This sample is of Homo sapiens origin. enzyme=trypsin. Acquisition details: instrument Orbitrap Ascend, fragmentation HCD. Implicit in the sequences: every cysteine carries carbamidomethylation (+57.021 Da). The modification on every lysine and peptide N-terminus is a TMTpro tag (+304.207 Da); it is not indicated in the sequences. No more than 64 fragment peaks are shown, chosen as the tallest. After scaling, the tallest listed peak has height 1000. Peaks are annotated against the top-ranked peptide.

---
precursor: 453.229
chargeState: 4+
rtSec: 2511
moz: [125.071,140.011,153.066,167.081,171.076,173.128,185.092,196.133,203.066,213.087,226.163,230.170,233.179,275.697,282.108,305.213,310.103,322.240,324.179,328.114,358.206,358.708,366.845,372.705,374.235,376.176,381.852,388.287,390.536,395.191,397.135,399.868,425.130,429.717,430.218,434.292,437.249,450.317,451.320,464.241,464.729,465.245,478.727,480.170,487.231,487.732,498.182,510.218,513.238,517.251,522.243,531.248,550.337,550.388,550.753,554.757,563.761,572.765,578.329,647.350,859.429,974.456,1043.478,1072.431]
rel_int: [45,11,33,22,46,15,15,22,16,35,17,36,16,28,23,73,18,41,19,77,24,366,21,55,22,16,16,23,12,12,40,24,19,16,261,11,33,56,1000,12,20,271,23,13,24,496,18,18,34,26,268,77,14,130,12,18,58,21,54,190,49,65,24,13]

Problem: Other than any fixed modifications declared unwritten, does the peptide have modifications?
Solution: Yes, the peptide has phosphorylation on S3.

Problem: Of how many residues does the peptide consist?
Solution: It has 10 residues.

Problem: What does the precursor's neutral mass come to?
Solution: By the relation M = (m/z − 1.00728) × 4, M is 1808.887 Da.

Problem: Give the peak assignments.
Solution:
y1	451.320
y1++	226.163
y2	550.388
y2++	275.697
b1	465.245
b2	578.329
b6	1072.431
y1-NH3	434.292
b3-H3PO4	647.350
b5-H3PO4	859.429
b6-H3PO4	974.456
a1	437.249
a2	550.337
int PD-CO	185.092
int DS	203.066
int PD	213.087
int PDD	328.114
tag ion	305.213

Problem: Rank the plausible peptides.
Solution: CLS[Phospho]PDDSTVK (secure)

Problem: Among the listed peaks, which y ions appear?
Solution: y1 and y2.

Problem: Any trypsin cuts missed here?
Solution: None were missed.

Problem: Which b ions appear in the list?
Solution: b1, b2 and b6.

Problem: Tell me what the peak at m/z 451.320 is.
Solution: The peak at m/z 451.320 is y1: the last residue (K), charge 1+.